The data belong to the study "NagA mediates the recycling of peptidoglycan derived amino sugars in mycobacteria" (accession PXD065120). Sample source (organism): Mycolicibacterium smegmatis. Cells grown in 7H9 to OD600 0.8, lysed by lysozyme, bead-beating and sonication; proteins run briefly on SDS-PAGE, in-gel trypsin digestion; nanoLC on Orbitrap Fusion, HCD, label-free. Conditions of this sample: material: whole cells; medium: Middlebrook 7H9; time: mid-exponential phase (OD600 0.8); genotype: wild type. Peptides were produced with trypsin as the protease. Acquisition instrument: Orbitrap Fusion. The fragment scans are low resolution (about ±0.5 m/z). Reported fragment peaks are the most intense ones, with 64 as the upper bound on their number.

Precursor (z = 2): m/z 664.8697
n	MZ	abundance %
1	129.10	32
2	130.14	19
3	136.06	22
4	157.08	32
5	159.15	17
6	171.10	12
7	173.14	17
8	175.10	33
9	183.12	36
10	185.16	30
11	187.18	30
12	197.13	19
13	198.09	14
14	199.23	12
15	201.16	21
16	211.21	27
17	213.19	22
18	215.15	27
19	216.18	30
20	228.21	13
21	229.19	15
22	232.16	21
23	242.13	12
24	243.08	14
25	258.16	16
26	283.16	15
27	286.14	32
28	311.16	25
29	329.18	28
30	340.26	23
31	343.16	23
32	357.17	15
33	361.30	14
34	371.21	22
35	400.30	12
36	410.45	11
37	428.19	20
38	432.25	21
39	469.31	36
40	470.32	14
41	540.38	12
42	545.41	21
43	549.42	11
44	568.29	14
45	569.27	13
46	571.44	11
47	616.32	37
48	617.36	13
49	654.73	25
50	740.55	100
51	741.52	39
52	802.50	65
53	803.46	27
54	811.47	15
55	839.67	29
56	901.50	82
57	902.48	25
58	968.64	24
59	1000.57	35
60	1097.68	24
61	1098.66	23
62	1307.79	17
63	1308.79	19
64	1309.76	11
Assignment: GASLVVWAIAEGR
Confidence: confident, 99%
Modified residues: none; Calculated mass: 1327.7248 Da; Precursor error: +0.0 ppm; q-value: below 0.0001; Taxon: Mycolicibacterium smegmatis; Observed mass: 1327.725 Da; Order taken from the database: G1-A2
Fragment annotation: 129.10 b2 | 157.08 y1-H2O | 159.15 W immonium | 175.10 y1 | 215.15 y2-NH3 | 216.18 b3 | 232.16 y2 | 311.16 b4-H2O | 329.18 b4 | 343.16 y3-H2O | 361.30 y3 | 400.30 a5 | 428.19 b5 | 432.25 y4 | 545.41 y5 | 616.32 y6 | 617.36 y6 isotope | 802.50 y7 | 803.46 y7 isotope | 901.50 y8 | 902.48 y8 isotope | 968.64 b10 | 1000.57 y9 | 1097.68 b11